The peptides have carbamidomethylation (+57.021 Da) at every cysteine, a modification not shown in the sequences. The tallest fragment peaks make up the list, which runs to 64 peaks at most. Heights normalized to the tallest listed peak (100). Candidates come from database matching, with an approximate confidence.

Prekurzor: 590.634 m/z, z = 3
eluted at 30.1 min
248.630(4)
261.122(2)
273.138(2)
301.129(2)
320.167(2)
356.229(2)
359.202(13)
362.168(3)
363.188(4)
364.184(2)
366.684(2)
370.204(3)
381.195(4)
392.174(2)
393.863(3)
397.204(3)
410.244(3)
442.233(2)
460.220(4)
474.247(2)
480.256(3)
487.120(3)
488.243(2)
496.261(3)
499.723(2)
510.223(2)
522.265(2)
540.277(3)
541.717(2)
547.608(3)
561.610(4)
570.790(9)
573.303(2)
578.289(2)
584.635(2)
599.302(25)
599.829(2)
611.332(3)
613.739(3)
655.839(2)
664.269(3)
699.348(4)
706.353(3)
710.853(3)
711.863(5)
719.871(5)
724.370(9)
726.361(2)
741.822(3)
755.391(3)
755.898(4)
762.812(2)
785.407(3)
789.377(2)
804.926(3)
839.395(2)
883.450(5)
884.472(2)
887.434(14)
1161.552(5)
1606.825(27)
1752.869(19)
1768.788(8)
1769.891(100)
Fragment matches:
261.122 → b2
359.202 → y3
370.204 → int(AQIG)
460.220 → b4
496.261 → y4
522.265 → y9 2+
570.790 → y10 2+
573.303 → b5
584.635 → precursor-H2O 3+
599.302 → y11 2+
655.839 → y12 2+
706.353 → b13 2+
719.871 → y13 2+
724.370 → y6
755.391 → y14 2+
755.898 → y14 2+ iso1
887.434 → y7
1161.552 → b11
1606.825 → y15
1769.891 → precursor
Candidate sequences:
  YPAQIGPGVYDIHSPR (99%)
Modified residues: none; Formula: C81H120N22O23; Cleavages seen: 12 of 15; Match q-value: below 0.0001; Neutral mass: 1768.880 Da; Order not shown by the fragments: G8-V9, S14-R16

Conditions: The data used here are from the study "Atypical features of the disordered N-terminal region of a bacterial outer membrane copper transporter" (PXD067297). The analysed material came from Caulobacter vibrioides NA1000. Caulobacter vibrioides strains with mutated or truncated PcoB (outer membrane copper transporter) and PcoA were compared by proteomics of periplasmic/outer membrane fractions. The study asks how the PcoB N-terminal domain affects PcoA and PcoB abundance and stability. The peptides result from digestion with trypsin. Measurements were performed with timsTOF Pro as the instrument.